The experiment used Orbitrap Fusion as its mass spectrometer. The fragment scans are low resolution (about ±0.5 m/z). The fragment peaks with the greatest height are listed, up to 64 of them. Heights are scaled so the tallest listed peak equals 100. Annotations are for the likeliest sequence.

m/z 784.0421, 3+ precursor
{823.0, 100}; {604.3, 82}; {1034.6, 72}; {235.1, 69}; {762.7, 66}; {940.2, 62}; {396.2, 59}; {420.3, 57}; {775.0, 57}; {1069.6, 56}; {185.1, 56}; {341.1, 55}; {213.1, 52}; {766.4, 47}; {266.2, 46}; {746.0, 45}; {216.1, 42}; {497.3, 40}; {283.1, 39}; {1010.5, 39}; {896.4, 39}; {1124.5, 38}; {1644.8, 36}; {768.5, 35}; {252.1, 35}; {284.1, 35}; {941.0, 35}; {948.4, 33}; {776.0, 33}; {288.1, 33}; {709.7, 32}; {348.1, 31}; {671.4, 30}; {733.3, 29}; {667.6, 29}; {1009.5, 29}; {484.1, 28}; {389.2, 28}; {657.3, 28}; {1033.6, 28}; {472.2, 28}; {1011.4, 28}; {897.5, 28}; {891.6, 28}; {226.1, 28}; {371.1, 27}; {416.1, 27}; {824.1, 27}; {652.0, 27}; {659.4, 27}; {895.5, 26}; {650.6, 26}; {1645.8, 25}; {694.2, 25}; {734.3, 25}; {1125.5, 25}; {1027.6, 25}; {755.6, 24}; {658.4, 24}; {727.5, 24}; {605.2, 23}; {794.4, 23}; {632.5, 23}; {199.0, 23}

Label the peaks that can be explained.
226.1 y2+
283.1 y3+
420.3 y4+
604.3 y6+
733.3 y7+
896.4 y8+
1009.5 y9+
1124.5 y10+
659.4 y12++
709.7 y13++
1644.8 y15+
823.0 y15++
891.6 y16++
940.2 y17++
1069.6 y20++
746.0 y21+++
213.1 b2+
341.1 b4+
472.2 b5+
671.4 b13++
1034.6 b19++
185.1 a2+
266.2 y3-NH3+ or b3-H2O+
605.2 y6+ isotope
897.5 y8+ isotope
1125.5 y10+ isotope
1645.8 y15+ isotope

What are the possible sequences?
DPAGMPHPETGK[+8.0142]DLYEPSHGAK[+8.0142] [99%]

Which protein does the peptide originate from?
Bifunctional 3'-phosphoadenosine 5'-phosphosulfate synthase 1 (PAPSS1, O43252), residues 523 to 544.

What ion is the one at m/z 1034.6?
The peak at m/z 1034.6 comes from b19++, that is, the first 19 residues (DPAGMPHPETGKDLYEPSH), charge 2+.

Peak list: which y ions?
y2, y3, y4, y6, y7, y8, y9, y10, y12, y13, y15, y16, y17, y20 and y21.

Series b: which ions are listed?
b2, b4, b5, b13 and b19.